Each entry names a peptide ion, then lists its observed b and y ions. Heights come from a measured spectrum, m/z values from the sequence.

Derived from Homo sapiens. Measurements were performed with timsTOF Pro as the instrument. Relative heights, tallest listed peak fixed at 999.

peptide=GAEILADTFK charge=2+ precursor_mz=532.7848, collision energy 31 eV
694.377 (999) (y6)
581.293 (640) (y5)
807.461 (639) (y7)
395.229 (363) (y3)
258.108 (280) (b3)
510.256 (271) (y4)
294.181 (252) (y2)
771.388 (112) (b8)
371.193 (104) (b4)
936.504 (104) (y8)

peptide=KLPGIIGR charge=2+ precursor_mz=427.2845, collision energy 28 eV
612.383 (999) (y6)
515.330 (328) (y5)
458.309 (102) (y4)
339.239 (88) (b3)
725.467 (64) (y7)
242.186 (50) (b2)
345.224 (43) (y3)
232.140 (26) (y2)

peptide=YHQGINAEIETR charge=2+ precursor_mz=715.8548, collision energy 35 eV
429.188 (999) (b3)
599.294 (628) (b5)
301.130 (455) (b2)
832.416 (353) (y7)
518.293 (341) (y4)
1002.521 (257) (y9)

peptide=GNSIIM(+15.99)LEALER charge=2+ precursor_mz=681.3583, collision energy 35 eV
990.529 (999) (y8)
488.283 (988) (y4)
730.409 (843) (y6)
877.445 (772) (y7)
259.104 (583) (b3)
485.272 (583) (b5)
617.325 (549) (y5)
1103.613 (527) (y9)
945.471 (411) (b9)
372.188 (344) (b4)
632.307 (244) (b6)

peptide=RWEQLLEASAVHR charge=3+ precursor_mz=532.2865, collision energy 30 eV
713.373 (999) (b5)
640.353 (986) (y6)
769.395 (981) (y7)
482.283 (704) (y4)
569.315 (546) (y5)
600.289 (449) (b4)
882.479 (392) (y8)
411.246 (352) (y3)
472.230 (304) (b3)
826.457 (277) (b6)
955.500 (269) (b7)
1026.537 (238) (b8)
1184.606 (194) (b10)

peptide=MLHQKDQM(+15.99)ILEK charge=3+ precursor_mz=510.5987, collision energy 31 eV
251.665 (999) (y4++)
892.444 (985) (y7)
389.239 (942) (y3)
514.736 (920) (b8++)
510.249 (806) (b4)
276.155 (778) (y2)
502.324 (442) (y4)

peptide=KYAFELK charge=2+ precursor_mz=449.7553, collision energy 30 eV
389.239 (999) (y3)
607.345 (918) (y5)
260.197 (612) (y2)
536.308 (445) (y4)
639.314 (294) (b5)
770.408 (271) (y6)
752.398 (266) (b6)

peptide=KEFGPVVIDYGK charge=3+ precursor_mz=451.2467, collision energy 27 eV
658.356 (999) (b6)
595.309 (989) (y5)
482.225 (970) (y4)
559.287 (836) (b5)
694.377 (749) (y6)
462.235 (701) (b4)
367.198 (653) (y3)
757.424 (586) (b7)
474.263 (451) (y9++)
280.147 (173) (b5++)
870.508 (106) (b8)

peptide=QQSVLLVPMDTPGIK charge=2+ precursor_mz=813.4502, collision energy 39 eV
858.439 (999) (y8)
1070.591 (510) (y10)
414.271 (501) (y4)
515.319 (432) (y5)
443.225 (408) (b4)
957.507 (318) (y9)
630.346 (290) (y6)
761.386 (277) (y7)
768.461 (200) (b7)
1282.744 (155) (y12)
1369.776 (155) (y13)
1183.676 (110) (y11)

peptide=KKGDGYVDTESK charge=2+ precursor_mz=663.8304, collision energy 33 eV
1093.516 (999) (b10)
748.399 (727) (b7)
898.415 (719) (y8)
841.394 (671) (y7)
964.473 (576) (b9)
649.330 (512) (b6)
464.235 (503) (y4)
1198.559 (488) (y11)
1070.464 (416) (y10)
429.246 (376) (b4)
863.426 (312) (b8)
1180.548 (88) (b11)

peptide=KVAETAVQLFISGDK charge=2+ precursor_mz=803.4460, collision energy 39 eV
907.488 (999) (y8)
428.250 (864) (b4)
406.193 (804) (y4)
1200.699 (646) (b11)
319.161 (623) (y3)
666.346 (623) (y6)
827.462 (616) (b8)
779.430 (608) (y7)
940.546 (608) (b9)
1307.684 (556) (y12)
699.404 (548) (b7)
519.277 (526) (y5)
1006.557 (518) (y9)
1178.642 (488) (y11)
600.335 (451) (b6)
1087.615 (421) (b10)
1459.779 (360) (b14)
1077.594 (240) (y10)
1378.721 (173) (y13)

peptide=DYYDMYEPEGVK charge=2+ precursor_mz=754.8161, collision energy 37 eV
821.404 (999) (y7)
529.298 (851) (y5)
952.444 (637) (y8)
1230.535 (609) (y10)
442.161 (587) (b3)
658.341 (445) (y6)
279.098 (406) (b2)
980.334 (346) (b7)
557.188 (324) (b4)
688.228 (313) (b5)
1067.471 (60) (y9)